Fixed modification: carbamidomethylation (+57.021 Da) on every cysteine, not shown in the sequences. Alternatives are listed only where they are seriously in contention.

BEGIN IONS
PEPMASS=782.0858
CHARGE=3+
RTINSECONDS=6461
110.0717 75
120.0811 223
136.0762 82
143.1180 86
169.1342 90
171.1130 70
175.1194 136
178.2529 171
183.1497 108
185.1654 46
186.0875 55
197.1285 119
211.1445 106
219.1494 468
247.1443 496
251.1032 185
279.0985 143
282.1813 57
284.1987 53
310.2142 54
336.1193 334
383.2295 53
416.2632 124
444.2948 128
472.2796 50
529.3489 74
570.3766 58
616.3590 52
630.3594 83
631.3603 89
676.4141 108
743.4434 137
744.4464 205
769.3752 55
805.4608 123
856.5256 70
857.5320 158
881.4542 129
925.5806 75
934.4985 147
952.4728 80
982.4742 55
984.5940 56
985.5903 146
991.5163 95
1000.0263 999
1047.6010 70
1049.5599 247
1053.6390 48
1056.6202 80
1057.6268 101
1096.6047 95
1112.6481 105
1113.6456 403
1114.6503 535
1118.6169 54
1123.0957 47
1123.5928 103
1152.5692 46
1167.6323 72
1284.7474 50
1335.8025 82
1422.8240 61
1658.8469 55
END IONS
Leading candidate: VFVPSRPWQEALEEFLGALR (secure, 99%)
Chemical formula: C110H166N28O29 | Error: -0.8 ppm | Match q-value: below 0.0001 | Neutral mass: 2343.236 Da
Fragment matches:
- imm F, 120.0811
- internal-LG-CO, 143.1180
- internal-VP-CO, 169.1342
- internal-LG, 171.1130
- y1+, 175.1194
- internal-VP, 197.1285
- a2+, 219.1494
- b2+, 247.1443
- b7-H2O++, 383.2295
- y4+, 416.2632
- y5+, 529.3489
- y6+, 676.4141
- y7+, 805.4608
- y8+, 934.4985
- y17-NH3++, 991.5163
- y17++, 1000.0263
- y9+, 1047.6010
- y18++, 1049.5599
- y10+, 1118.6169
- y19++, 1123.0957
- y19++ iso1, 1123.5928
- y14+, 1658.8469

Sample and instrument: Sample from Moorella thermoacetica ATCC 39073. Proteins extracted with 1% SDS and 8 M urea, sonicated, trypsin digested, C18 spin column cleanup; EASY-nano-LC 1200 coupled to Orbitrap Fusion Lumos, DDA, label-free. Conditions of this sample: strain: ATCC 39073. Protease: trypsin. Tandem mass spectra were obtained on Orbitrap Fusion Lumos by means of HCD fragmentation.